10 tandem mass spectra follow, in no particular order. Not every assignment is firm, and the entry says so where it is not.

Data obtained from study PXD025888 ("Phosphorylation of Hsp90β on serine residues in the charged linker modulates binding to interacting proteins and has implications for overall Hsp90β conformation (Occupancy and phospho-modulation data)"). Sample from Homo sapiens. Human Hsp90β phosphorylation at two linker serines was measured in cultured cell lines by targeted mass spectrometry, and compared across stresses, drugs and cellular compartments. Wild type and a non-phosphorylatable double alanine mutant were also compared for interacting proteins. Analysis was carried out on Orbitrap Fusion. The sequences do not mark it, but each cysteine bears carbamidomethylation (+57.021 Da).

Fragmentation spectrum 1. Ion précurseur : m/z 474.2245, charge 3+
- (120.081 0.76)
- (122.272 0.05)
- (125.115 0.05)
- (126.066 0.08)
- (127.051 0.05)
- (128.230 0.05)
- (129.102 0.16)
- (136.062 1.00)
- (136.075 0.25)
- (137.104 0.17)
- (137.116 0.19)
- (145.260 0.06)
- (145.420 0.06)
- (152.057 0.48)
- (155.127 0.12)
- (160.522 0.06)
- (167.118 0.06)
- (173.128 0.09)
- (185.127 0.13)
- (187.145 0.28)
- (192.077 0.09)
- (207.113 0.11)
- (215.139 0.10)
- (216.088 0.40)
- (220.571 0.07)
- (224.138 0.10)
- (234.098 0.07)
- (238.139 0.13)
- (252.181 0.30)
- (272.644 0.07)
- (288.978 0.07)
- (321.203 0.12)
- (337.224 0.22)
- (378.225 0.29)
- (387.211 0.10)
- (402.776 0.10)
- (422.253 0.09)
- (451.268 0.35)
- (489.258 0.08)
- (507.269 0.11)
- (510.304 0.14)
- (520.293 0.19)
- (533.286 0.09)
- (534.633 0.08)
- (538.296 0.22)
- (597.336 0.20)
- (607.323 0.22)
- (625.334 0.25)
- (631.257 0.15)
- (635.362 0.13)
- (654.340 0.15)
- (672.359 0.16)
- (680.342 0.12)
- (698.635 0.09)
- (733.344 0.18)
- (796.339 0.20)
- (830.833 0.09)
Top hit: R(+10.01)GLNSSFETS(+79.97)PK(+8.01), 0.98
Peak labels:
y1: 155.127
y2: 252.181
y6: 796.339
b2: 224.138
b3: 337.224
b4: 451.268
b5: 538.296
b6: 625.334
y1-18: 137.116
y3-98: 321.203
y4-98: 422.253
y5-18: 631.257
b2-17: 207.113
b5-18: 520.293
b6-18: 607.323
a5: 510.304
a6: 597.336
Imm-F: 120.081

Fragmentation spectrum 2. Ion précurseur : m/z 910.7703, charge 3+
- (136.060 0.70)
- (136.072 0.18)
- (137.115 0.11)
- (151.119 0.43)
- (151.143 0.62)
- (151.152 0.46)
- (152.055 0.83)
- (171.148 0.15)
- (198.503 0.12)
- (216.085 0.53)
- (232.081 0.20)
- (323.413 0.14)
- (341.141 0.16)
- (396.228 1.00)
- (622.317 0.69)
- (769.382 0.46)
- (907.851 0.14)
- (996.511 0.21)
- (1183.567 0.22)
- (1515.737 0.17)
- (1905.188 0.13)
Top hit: unknown

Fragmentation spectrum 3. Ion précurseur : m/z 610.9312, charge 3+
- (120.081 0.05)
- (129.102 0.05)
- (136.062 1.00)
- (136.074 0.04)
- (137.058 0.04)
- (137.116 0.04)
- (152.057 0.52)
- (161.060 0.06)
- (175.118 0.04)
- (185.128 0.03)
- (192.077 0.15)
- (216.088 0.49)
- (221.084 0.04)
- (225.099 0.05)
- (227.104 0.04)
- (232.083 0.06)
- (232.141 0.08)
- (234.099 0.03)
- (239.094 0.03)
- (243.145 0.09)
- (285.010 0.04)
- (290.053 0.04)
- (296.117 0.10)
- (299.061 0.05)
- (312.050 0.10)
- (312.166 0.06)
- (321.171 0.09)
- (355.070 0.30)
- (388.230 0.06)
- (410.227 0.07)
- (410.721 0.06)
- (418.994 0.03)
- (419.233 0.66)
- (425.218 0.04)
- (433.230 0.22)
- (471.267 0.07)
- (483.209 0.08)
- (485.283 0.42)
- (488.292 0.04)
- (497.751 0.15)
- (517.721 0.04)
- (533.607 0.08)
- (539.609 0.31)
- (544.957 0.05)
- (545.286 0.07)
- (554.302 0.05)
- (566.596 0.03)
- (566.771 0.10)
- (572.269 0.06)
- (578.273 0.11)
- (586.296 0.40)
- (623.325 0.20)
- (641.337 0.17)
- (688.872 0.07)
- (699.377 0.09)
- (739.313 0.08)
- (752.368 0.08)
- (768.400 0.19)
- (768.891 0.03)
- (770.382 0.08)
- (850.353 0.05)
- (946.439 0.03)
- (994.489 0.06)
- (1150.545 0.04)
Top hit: RVTNDIS(+79.97)PESS(+79.97)PGVGR, 0.95
Peak labels:
y1: 175.118
y2: 232.141
y4: 388.230
y5: 485.283
y5^2+: 243.145
y7: 739.313
y9^2+: 483.209
b4: 471.267
b5: 586.296
b6: 699.377
y6-98: 554.302
y7-98: 641.337
y7-98^2+: 321.171
y8-98: 770.382
y8-18: 850.353
y10-98^2+: 517.721
b2-17^2+: 120.081
b7-98: 768.400
b8-98^2+: 433.230
b9-98: 994.489
b9-98^2+: 497.751
precursor-98^3+: 578.273

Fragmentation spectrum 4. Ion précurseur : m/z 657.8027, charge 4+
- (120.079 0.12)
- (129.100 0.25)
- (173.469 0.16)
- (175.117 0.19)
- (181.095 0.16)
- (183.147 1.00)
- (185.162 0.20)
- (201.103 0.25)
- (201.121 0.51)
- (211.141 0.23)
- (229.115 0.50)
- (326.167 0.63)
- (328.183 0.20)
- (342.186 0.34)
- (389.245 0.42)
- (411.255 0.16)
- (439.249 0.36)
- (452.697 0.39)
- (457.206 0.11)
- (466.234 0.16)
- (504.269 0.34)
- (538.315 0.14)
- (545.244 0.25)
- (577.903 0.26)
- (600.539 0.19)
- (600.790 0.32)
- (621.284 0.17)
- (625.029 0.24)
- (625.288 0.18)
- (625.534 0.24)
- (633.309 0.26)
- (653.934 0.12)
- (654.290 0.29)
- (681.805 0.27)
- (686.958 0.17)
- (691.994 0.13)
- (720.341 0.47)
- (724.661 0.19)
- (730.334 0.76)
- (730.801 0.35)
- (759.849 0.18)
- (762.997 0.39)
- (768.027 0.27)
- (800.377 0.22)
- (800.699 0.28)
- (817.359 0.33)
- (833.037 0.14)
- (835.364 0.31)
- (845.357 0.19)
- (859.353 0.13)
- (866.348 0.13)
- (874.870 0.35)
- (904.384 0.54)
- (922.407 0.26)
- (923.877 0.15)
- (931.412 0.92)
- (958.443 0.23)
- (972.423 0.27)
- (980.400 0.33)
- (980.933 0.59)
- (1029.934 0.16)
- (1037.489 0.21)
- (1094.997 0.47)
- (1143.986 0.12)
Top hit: MPIDLVIDDREGGSKS(+79.97)DSEDITR, 0.75; alternatively MPIDLVIDDREGGS(+79.97)KSDSEDITR, 0.25
Peak labels (first sequence):
y1: 175.117
y3: 389.245
y4: 504.269
y5: 633.309
y6: 720.341
y7: 835.364
y13^2+: 730.801
y15^2+: 866.348
y15^3+: 577.903
y16^2+: 923.877
y17^2+: 980.400
y17^3+: 653.934
y18^2+: 1029.934
y18^3+: 686.958
y19^3+: 724.661
y20^2+: 1143.986
y20^3+: 762.997
y21^3+: 800.699
y22^3+: 833.037
y22^4+: 625.029
b3: 342.186
b4: 457.206
y7-18: 817.359
y8-98: 904.384
y8-98^2+: 452.697
y13-98^2+: 681.805
y14-98^2+: 759.849
y16-98^2+: 874.870
y17-98^2+: 931.412
y18-98^2+: 980.933
y19-98^2+: 1037.489
y20-98^2+: 1094.997
a2: 201.103
internal PI-28: 183.147
internal ID-28: 201.121
internal PI: 211.141
internal ID: 229.115
internal PID: 326.167
internal DLV: 328.183
internal PIDL: 439.249
internal PIDLV: 538.315
y22^4+ isotope: 625.288
y22^4+ 2nd isotope: 625.534

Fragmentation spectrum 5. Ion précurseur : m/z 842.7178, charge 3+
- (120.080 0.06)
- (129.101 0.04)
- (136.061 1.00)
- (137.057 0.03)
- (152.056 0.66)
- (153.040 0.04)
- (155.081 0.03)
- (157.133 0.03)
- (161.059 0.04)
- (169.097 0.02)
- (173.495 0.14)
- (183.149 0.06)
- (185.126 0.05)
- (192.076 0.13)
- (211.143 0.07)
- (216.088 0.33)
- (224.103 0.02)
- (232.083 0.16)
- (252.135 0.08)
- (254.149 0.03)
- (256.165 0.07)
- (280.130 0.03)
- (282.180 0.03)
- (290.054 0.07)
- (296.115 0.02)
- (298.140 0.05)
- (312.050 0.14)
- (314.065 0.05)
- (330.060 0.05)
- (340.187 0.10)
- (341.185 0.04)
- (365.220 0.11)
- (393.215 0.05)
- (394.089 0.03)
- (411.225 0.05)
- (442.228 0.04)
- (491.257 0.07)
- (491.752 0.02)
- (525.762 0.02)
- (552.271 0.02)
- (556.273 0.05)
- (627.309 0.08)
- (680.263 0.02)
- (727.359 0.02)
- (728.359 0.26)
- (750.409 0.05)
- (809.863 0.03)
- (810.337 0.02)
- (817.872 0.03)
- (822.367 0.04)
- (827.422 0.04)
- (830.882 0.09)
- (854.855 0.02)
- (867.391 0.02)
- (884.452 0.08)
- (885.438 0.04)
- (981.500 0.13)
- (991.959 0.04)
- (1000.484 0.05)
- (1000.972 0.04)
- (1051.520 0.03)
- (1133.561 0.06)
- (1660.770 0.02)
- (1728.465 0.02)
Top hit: EPALPLEPDSGGNTS(+79.97)PGVTANGEAR(+10.01), 0.90
Peak labels:
y1: 185.126
y2: 256.165
y4: 442.228
y5: 556.273
y6: 627.309
y7: 728.359
y8: 827.422
y9: 884.452
y10: 981.500
y10^2+: 491.257
b3: 298.140
b4: 411.225
b7: 750.409
y11-98^2+: 525.762
b3-18: 280.130
b4-18: 393.215
internal PGV: 254.149
internal PAL: 282.180
internal PLE: 340.187
internal PLEPD: 552.271
internal PLE isotope: 341.185
y10^2+ isotope: 491.752

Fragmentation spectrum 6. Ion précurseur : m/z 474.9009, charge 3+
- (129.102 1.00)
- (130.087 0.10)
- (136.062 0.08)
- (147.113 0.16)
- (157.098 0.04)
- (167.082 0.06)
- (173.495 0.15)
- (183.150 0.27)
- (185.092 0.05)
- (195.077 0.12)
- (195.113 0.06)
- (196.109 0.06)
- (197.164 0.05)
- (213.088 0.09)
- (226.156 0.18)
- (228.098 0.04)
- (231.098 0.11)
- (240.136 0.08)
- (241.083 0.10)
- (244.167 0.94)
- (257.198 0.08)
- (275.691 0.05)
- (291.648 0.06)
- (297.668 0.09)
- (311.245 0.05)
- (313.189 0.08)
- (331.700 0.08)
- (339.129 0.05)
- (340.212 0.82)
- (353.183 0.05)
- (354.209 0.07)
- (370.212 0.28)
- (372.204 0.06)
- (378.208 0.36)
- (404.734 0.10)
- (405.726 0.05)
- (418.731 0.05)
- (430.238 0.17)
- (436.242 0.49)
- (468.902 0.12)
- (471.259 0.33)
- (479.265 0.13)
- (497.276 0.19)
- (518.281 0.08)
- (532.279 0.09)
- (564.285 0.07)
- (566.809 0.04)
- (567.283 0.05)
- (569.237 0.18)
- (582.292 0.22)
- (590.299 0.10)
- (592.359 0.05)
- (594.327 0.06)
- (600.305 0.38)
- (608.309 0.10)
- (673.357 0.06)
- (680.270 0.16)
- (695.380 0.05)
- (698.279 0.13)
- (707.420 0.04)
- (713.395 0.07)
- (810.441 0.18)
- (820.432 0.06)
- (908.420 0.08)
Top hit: EEKKPIETGS(+79.97)PK, 0.98
Peak labels:
y1: 147.113
y2: 244.167
y5: 569.237
y6: 698.279
y8: 908.420
y1-18: 129.102
y1-17: 130.087
y2-18: 226.156
y3-98: 313.189
y3-98^2+: 157.098
y4-98: 370.212
y5-98: 471.259
y6-98: 600.305
y6-18: 680.270
y8-98: 810.441
y8-98^2+: 405.726
b2-18: 241.083
b3-18^2+: 185.092
b4-18: 497.276
b5-18: 594.327
b5-18^2+: 297.668
b6-18^2+: 354.209
b7-18^2+: 418.731
a2: 231.098
precursor-18^3+: 468.902
internal KK: 257.198

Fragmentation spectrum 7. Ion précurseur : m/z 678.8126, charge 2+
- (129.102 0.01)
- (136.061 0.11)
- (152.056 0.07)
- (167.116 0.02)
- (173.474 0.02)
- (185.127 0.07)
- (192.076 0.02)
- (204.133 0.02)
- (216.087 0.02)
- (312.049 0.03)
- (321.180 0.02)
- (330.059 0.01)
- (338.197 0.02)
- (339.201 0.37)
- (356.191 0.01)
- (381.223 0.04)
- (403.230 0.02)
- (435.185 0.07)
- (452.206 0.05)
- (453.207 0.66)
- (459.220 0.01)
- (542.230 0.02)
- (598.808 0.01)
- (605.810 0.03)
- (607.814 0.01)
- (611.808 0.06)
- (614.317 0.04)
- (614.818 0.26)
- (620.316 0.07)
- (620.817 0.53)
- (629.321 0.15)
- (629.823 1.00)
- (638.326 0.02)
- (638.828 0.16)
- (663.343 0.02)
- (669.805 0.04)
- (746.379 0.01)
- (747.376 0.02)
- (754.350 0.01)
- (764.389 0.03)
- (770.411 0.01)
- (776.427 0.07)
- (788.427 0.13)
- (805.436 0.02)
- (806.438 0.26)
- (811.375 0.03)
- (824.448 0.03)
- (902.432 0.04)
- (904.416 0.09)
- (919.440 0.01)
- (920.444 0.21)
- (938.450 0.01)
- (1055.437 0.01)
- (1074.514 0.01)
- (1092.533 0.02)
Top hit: R(+10.01)GNDPLTSS(+79.97)PGR(+10.01), 0.95; alternatively R(+10.01)GNDPLTS(+79.97)SPGR(+10.01), 0.05
Peak labels (first sequence):
y1: 185.127
y3: 339.201
y8: 904.416
b4: 453.207
b6: 663.343
b7: 764.389
y1-18: 167.116
y8-98: 806.438
y11-98: 1092.533
b7-18: 746.379
b9-98: 920.444
b11-98: 1074.514
precursor-98^2+: 629.823
precursor-18^2+: 669.805

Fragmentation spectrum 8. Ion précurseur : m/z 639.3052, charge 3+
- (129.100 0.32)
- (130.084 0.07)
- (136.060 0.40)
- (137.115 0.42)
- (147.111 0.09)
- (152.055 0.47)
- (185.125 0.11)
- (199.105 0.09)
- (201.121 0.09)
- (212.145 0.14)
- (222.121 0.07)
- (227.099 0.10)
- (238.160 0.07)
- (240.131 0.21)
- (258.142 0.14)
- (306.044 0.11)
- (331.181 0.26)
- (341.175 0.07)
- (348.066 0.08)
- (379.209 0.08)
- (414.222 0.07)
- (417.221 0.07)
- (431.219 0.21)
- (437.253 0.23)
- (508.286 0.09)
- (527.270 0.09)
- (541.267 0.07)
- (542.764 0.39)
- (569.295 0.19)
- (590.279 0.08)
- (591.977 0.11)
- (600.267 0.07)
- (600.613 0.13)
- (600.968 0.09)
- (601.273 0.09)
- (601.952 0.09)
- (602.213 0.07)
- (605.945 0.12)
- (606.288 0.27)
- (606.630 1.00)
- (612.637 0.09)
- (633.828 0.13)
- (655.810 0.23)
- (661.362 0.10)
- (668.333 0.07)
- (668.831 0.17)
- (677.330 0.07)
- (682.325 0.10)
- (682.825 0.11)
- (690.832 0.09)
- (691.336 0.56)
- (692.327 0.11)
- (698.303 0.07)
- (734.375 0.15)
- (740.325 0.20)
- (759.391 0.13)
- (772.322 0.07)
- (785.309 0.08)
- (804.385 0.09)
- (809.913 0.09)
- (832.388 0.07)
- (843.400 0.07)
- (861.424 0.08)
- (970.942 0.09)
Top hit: not identified

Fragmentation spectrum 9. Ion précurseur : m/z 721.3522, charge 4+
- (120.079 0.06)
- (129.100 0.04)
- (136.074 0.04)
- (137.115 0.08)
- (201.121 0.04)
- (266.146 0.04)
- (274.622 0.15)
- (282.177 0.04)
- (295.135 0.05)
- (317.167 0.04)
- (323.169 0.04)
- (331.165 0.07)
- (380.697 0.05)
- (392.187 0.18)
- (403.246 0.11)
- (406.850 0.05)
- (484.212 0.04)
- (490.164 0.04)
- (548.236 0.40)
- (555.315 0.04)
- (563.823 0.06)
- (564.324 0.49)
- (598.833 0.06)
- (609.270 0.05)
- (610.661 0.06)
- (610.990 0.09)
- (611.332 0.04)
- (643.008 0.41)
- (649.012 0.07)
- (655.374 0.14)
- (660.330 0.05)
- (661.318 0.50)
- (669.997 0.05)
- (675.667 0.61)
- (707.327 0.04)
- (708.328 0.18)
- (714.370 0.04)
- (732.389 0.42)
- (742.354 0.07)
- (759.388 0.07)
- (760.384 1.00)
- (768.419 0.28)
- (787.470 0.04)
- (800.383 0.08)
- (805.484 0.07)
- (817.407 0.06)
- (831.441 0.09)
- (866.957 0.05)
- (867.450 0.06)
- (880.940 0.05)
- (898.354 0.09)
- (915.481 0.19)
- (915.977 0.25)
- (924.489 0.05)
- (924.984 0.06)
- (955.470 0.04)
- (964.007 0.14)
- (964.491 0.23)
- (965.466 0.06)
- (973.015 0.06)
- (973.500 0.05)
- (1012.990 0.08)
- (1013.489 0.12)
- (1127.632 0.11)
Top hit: unknown

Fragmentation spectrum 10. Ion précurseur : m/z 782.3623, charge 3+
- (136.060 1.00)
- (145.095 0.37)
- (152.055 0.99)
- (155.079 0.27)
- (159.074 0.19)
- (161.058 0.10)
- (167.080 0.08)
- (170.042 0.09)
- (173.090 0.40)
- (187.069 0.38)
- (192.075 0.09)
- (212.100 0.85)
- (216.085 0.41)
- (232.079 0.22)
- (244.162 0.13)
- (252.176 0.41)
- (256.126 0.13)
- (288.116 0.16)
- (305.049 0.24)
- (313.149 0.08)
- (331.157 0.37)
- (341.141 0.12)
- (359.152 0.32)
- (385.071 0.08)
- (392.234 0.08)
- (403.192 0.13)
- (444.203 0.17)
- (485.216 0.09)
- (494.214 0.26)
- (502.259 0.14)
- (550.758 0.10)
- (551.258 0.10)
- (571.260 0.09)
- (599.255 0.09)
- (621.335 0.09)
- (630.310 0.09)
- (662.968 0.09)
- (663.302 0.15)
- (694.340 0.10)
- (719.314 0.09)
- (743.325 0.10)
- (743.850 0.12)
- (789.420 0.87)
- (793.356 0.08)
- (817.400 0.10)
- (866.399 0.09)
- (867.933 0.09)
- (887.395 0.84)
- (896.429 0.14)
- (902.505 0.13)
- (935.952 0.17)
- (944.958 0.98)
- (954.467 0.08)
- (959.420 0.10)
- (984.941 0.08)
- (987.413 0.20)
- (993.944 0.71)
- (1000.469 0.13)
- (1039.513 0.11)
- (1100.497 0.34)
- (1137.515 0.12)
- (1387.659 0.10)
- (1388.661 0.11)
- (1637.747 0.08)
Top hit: ATGEPGTFVCTSHLPAAASAS(+79.97)PK(+8.01), 0.80; alternatively ATGEPGTFVCTSHLPAAAS(+79.97)ASPK(+8.01), 0.15
Peak labels (first sequence):
y2: 252.176
y7: 719.314
y9: 887.395
y9^2+: 444.203
y10: 1000.469
y11: 1137.515
y13^2+: 663.302
y14^2+: 743.325
y16^2+: 866.399
y19^2+: 993.944
b2: 173.090
b4: 359.152
y4-98: 392.234
y7-98: 621.335
y9-98: 789.420
y10-98: 902.505
y14-98: 1387.659
y14-98^2+: 694.340
y16-98^2+: 817.400
y17-98^2+: 867.933
y18-98^2+: 896.429
y19-98^2+: 944.958
y19-18^2+: 984.941
b2-18: 155.079
b3-18: 212.100
b4-18: 341.141
a2: 145.095
a4: 331.157
internal TG: 159.074
internal GE: 187.069
internal PGT: 256.126
internal TGE: 288.116
internal PGTF: 403.192
internal PGTFV: 502.259
y14-98 isotope: 1388.661